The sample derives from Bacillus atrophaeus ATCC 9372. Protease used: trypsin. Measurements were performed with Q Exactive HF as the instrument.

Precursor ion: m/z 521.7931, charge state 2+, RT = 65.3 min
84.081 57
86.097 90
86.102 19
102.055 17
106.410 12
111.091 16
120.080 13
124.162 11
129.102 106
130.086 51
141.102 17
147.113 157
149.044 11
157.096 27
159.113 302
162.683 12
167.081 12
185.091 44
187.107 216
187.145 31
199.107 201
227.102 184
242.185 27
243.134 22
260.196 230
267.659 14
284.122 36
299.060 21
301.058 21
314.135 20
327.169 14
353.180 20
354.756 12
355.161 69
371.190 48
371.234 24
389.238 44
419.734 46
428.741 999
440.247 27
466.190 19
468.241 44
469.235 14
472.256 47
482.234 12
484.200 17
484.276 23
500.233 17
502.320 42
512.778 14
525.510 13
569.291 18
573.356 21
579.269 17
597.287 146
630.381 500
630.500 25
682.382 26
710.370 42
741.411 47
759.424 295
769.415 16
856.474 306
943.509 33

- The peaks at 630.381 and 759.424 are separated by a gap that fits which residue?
  Measured gap 129.043 versus residue mass 129.043: a match to glutamate (E).

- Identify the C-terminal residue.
  Lysine (K)

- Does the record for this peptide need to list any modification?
  None.

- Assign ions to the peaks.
  y1 +K	147.113
y2 +L	260.196
y3 +E	389.238
y4 +L	502.320
y5 +A	573.356
y6 +G	630.381
y7 +E	759.424
y8 +P	856.474
y8(2+)	428.741
y9 +S	943.509
y9(2+)	472.256
b2 +VS	187.107
y1-H2O	129.102
y1-NH3	130.086
y2-H2O	242.185
y7-H2O	741.411
y8-H2O(2+)	419.734
a2	159.113
int. SP-CO	157.096
int. SP-H2O	167.081
int. SP	185.091
int. PE-CO	199.107
int. PE	227.102
int. LE	243.134
int. PEG	284.122
int. SPE	314.135
int. PEGA	355.161
int. EGAL	371.190
int. PEGAL	468.241
int. PEGALE	597.287
imm. K-NH3	84.081
imm. L/I	86.097
imm. E	102.055

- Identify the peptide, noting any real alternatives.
  - VSPEGALELK (near certain, 99%)

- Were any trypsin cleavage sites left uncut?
  Zero missed sites.

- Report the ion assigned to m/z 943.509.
  The annotation at m/z 943.509 is y9, which stands for the last 9 residues (SPEGALELK), charge 1+.

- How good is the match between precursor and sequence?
  The theoretical m/z is 521.7926, which gives an error of +1.0 ppm.

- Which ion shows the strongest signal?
  The ion y8(2+) gives the peak at m/z 428.741; it corresponds to the last 8 residues (PEGALELK), charge 2+.